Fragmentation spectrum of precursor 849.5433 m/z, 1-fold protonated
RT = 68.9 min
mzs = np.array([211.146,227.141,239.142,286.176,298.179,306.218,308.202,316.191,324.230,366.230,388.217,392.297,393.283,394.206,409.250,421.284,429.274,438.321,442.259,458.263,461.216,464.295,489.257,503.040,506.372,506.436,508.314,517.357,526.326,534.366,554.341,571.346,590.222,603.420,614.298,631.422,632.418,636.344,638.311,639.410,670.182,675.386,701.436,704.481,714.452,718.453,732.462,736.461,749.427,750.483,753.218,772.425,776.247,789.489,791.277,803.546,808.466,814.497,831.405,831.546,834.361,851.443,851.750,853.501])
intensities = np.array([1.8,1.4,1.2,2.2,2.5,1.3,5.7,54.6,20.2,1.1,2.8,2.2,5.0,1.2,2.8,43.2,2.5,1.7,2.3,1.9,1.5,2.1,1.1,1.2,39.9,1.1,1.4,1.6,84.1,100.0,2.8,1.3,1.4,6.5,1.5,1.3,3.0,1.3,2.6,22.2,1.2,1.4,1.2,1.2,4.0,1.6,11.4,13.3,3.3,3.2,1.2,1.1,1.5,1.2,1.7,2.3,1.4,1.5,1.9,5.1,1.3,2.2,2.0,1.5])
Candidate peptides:
1. LPLPIPTV 99%
PTMs: none; Monoisotopic mass: 848.5371 Da; Precursor mass error: -1.3 ppm; Explained intensity: 86%; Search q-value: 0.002; Species: Homo sapiens; Stretches of unproven order: none
Explained peaks:
| m/z | ion |
|---|---|
| 211.146 | b2 |
| 298.179 | y3-H2O |
| 308.202 | int PLP |
| 316.191 | y3 |
| 324.230 | b3 |
| 393.283 | a4 |
| 409.250 | int PIPT |
| 421.284 | b4 |
| 429.274 | y4 |
| 506.372 | a5 |
| 508.314 | y5-H2O |
| 526.326 | y5 |
| 534.366 | b5 |
| 603.420 | a6 |
| 631.422 | b6 |
| 639.410 | y6 |
| 704.481 | a7 |
| 714.452 | b7-H2O |
| 718.453 | y7-H2O |
| 732.462 | b7 |
| 736.461 | y7 |
| 831.546 | precursor-H2O |

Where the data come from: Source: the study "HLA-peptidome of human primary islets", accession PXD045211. organism=Homo sapiens. Conditions of this sample: material: pancreatic islets; clinical group: non-diabetic donor; treatment: none (untreated); extract: HLA class I-bound peptides (W6/32 immunoprecipitation). The peptides went into the measurement without being digested by a protease. The peptides were measured on timsTOF SCP.